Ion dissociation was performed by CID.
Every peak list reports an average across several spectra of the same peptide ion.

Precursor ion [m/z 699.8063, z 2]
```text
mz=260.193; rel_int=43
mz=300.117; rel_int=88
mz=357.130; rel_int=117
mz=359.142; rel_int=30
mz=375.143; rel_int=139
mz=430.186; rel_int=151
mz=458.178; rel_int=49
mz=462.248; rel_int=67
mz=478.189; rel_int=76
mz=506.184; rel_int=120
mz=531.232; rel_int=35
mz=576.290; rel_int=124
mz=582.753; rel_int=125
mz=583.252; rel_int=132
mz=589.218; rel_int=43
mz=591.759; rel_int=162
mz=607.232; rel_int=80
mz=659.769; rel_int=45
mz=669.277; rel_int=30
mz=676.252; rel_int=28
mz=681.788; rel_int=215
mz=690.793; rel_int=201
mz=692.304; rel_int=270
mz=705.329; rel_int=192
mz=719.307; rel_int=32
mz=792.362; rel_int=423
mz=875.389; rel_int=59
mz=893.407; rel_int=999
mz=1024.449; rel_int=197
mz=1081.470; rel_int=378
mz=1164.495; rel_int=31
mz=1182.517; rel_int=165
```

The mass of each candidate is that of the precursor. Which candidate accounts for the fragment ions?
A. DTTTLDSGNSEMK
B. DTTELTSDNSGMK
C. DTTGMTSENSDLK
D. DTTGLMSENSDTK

C. Matched b and y fragment ions: 3 for A, 3 for B, 13 for C and 5 for D.

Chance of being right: 0.99
Marked peaks:
- y2, 260.19
- y4, 462.25
- y5, 576.29
- y6, 705.33
- y7, 792.36
- y8, 893.41
- y9, 1024.45
- y10, 1081.47
- y11, 1182.52
- y11++, 591.76
- b4, 375.14
- b5, 506.18
- b6, 607.23
- y8-H2O, 875.39
- y11-H2O, 1164.50
- y11-H2O++, 582.75
- y11-NH3++, 583.25
- b3-H2O, 300.12
- b4-H2O, 357.13
- b6-H2O, 589.22
- b7-H2O, 676.25
- a5, 478.19
- precursor-H2O++, 690.79
- internal-NSDL, 430.19